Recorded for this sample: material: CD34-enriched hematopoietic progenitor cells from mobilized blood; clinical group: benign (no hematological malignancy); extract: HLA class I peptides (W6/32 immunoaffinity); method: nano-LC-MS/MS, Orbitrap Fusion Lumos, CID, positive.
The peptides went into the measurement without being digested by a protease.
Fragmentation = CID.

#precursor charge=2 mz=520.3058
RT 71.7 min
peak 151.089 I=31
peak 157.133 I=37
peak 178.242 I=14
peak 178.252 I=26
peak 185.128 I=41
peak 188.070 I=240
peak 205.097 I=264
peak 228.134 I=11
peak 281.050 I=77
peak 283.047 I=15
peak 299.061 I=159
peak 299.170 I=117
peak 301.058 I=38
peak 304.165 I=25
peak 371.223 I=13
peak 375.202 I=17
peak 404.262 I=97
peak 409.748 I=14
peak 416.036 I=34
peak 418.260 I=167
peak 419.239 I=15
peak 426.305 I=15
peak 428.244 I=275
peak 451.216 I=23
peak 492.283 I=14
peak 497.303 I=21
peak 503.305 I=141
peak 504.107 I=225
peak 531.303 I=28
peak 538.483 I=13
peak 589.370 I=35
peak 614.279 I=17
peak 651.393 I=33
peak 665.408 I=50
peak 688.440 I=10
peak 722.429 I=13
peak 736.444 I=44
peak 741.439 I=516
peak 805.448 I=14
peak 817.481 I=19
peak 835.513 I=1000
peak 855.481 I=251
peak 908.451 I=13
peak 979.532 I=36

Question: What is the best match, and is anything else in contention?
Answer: ALNPLRAVW (99%)

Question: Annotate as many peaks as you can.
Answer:
  205.097 y1
  304.165 y2
  375.202 y3
  531.303 y4
  741.439 y6
  371.223 y6^2
  855.481 y7
  428.244 y7^2
  185.128 b2
  299.170 b3
  665.408 b6
  736.444 b7
  835.513 b8
  418.260 b8^2
  492.283 b5-NH3
  409.748 b8-NH3^2
  157.133 a2
  228.134 internal LN

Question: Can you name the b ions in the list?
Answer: b2, b3, b6, b7 and b8.